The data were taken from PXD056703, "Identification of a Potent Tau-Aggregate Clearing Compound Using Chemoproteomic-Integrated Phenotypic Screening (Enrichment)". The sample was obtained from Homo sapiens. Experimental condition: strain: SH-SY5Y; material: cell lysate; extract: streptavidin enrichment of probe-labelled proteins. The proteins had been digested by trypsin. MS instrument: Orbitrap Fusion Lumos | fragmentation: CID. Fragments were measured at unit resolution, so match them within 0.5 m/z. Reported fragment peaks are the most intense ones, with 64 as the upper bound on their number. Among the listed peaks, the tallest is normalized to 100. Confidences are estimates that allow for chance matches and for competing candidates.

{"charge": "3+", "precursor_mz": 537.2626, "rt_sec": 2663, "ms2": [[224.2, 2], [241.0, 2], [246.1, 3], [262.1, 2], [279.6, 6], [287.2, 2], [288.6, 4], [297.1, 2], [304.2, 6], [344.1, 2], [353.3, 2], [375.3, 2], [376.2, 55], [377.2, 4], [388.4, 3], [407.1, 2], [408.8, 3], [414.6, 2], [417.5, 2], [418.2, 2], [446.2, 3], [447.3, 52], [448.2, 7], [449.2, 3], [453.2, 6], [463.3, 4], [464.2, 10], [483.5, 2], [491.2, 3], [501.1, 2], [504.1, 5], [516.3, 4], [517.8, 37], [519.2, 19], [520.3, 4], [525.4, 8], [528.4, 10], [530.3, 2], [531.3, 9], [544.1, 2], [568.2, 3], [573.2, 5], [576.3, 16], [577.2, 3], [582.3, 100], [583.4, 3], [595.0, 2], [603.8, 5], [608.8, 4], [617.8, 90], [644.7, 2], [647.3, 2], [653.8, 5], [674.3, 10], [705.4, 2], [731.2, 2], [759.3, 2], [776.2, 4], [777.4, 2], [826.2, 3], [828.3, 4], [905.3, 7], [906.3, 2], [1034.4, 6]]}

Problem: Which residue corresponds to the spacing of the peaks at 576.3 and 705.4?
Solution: With a residue mass of 129.0, glutamate (E) matches the gap of 129.1.

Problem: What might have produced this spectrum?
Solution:
* FRPDMEEEEAK(tmt): very high

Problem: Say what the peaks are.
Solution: 376.2 y1; 447.3 y2; 576.3 y3; 705.4 y4; 653.8 y9++; 304.2 b2; 516.3 b4; 647.3 b5; 776.2 b6; 905.3 b7; 453.2 b7++; 1034.4 b8; 517.8 b8++; 582.3 b9++; 617.8 b10++; 531.3 precursor-H2O+++; 377.2 y1 isotope; 448.2 y2 isotope; 577.2 y3 isotope; 777.4 b6 isotope; 906.3 b7 isotope

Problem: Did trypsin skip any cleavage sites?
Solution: Count: 0.

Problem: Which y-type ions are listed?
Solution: y1, y2, y3, y4 and y9.

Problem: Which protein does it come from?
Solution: Proteasome subunit beta type-7 (PSMB7, Q99436), residues 185 to 195.